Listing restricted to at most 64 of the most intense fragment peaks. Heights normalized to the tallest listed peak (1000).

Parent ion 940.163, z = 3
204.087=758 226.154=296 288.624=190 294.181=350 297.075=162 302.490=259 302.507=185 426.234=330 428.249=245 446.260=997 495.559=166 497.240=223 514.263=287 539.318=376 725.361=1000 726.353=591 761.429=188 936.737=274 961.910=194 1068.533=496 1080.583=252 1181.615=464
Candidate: (+57.02)-VPTAIHQLYLDSNKIETIPNGYFK (35%)
Neutral mass: 2817.467 Da
Ion assignments:
204.087=758 [?] 226.154=296 [a2+] 288.624=190 [?] 294.181=350 [y2+] 297.075=162 [?] 302.490=259 [?] 302.507=185 [?] 426.234=330 [b4+] 428.249=245 [?] 446.260=997 [?] 495.559=166 [?] 497.240=223 [y4-NH3+] 514.263=287 [y4+] 539.318=376 [b5+] 725.361=1000 [y6+] 726.353=591 [?] 761.429=188 [?] 936.737=274 [?] 961.910=194 [?] 1068.533=496 [y9+] 1080.583=252 [b9+] 1181.615=464 [y10+]

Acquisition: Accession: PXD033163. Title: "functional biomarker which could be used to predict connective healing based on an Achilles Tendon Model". Origin (species): Homo sapiens. Conditions of this sample: material: Achilles tendon biopsy; clinical group: acute Achilles tendon rupture; method: C18 nanoLC, Q Exactive HF, data-dependent HCD. Proteolysis: trypsin. Acquired with HCD fragmentation.